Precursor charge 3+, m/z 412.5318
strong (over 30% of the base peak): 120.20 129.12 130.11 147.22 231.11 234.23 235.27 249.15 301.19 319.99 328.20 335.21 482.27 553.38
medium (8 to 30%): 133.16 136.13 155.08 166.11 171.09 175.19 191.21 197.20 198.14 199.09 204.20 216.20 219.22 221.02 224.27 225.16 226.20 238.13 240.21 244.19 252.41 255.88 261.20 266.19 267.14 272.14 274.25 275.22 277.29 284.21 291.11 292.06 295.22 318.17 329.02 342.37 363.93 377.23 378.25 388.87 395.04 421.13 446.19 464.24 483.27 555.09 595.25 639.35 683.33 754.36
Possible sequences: {"KHEC[+57.0215]GAAFTSK": "high"}
Modified residues: carbamidomethylation on C4
Formula: C52H82N16O17S
Monoisotopic mass: 1234.5765 Da
Precursor error: -2.3 ppm
Intensity explained: 43%
Bonds covered: 7 of 10
Stretches of unproven order: K1-H2, C4-A6
Peak annotations:
147.22 y(1)
234.23 y(2)
335.21 y(3)
482.27 y(4)
553.38 y(5)
277.29 y(5)(2+)
421.13 y(8)(2+)
266.19 b(2)
683.33 b(6)
342.37 b(6)(2+)
754.36 b(7)
301.19 b(8)(3+)
129.12 y(1)-H2O
216.20 y(2)-H2O
464.24 y(4)-H2O
377.23 b(3)-H2O
238.13 a(2)
120.20 imm. F
483.27 y(4) 13C

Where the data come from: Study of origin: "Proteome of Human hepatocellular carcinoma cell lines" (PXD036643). Sample species: Homo sapiens. The sample: run type: fraction series; strain: HCCLM3; material: cultured cells; health: hepatocellular carcinoma; medium: DMEM with 10% fetal bovine serum; extract: whole-cell lysate tryptic peptides, high-pH reversed-phase fractionated; fraction: 2. The protease used was trypsin. How were the spectra acquired? On Q Exactive HF, using HCD. Fragment m/z values are accurate only to about 0.5.